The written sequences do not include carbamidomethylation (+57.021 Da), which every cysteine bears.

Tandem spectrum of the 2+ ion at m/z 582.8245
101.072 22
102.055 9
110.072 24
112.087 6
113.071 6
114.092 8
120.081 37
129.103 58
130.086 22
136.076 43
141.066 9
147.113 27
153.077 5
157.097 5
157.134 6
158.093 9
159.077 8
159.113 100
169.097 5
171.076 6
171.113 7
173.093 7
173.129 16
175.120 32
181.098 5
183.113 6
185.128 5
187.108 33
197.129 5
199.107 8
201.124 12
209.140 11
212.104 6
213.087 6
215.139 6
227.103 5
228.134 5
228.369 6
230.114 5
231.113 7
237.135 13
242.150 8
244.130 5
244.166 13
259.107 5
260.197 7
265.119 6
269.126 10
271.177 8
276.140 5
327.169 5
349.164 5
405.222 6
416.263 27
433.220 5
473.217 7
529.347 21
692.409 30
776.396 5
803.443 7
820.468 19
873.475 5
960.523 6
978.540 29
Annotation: {"159.11": "a_2", "129.10": "internal VG-CO", "136.08": "imm Y", "187.11": "b_2", "175.12": "y_1", "692.41": "y_6", "978.54": "y_9", "416.26": "y_4", "101.07": "imm Q", "529.35": "y_5", "820.47": "y_7", "158.09": "y_1-NH3", "141.07": "internal GT-H2O", "242.15": "internal LGA", "271.18": "y_2-NH3", "159.08": "internal GT", "171.11": "internal LG", "803.44": "y_7-NH3", "212.10": "internal TQ-H2O", "112.09": "imm R-NH3", "157.13": "internal AI-CO", "960.52": "y_9-H2O", "244.13": "b_3", "169.10": "b_2-H2O", "185.13": "internal AI", "157.10": "internal VG", "230.11": "internal TQ", "327.17": "b_4-H2O"}
Potential peptides:
  SVGTQYLGAIR	0.99
Chemical formula: C51H85N15O16 | Calculated monoisotopic mass: 1163.6299 Da | Mass error: +3.9 ppm | Bond coverage: 7 of 10 | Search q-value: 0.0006 | Precursor neutral mass: 1163.634 Da | Residues whose order the peaks leave open: S1-V2, G8-I10

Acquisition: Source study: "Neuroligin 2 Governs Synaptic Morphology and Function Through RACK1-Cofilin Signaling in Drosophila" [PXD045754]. This one is from Drosophila melanogaster. Proteolytic enzyme: trypsin. The peptide ions were fragmented by HCD; the mass spectrometer was Q Exactive.